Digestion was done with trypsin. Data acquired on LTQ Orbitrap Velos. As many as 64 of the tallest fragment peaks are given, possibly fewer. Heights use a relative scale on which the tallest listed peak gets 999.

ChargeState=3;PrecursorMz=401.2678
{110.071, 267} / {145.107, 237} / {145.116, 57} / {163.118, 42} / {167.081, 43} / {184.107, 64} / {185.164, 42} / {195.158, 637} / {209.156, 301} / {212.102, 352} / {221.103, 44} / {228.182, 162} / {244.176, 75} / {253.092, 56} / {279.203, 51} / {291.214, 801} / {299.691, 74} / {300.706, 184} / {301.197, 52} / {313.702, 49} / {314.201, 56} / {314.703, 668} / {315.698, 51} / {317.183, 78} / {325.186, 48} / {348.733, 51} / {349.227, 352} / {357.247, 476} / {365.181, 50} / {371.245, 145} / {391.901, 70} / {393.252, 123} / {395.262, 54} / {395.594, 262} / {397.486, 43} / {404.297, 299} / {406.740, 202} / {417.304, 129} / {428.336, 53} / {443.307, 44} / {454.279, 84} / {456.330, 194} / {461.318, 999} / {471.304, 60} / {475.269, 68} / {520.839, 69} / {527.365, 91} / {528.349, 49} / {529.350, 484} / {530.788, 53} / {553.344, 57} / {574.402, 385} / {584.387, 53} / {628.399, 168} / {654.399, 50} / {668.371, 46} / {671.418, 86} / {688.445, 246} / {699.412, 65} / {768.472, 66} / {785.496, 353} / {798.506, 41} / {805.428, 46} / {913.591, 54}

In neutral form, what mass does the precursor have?
It is 1200.782 Da, since (m/z − 1.00728) × 3 gives that value.

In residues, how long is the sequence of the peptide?
7 amino acid residues.

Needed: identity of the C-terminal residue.
The residue is lysine (K).

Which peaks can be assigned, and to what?
461.318 is y3 | 291.214 is y1 | 314.703 is b3^2 | 574.402 is y4 | 785.496 is y6 | 212.102 is PN internal | 209.156 is b1^2 | 404.297 is y2 | 395.594 is p-NH3^3 | 688.445 is y5 | 145.107 is tag ion | 628.399 is b3 | 371.245 is b4^2 | 417.304 is b1 | 393.252 is y6^2 | 671.418 is y5-NH3 | 768.472 is y6-NH3 | 184.107 is PN-CO internal | 395.262 is p-H2O^3 | 325.186 is PNL internal | 443.307 is y3-H2O | 798.506 is b5

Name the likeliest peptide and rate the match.
[iTRAQ4plex]-K[iTRAQ4plex]PNLGLK[iTRAQ4plex]
ID confidence: firm, 99%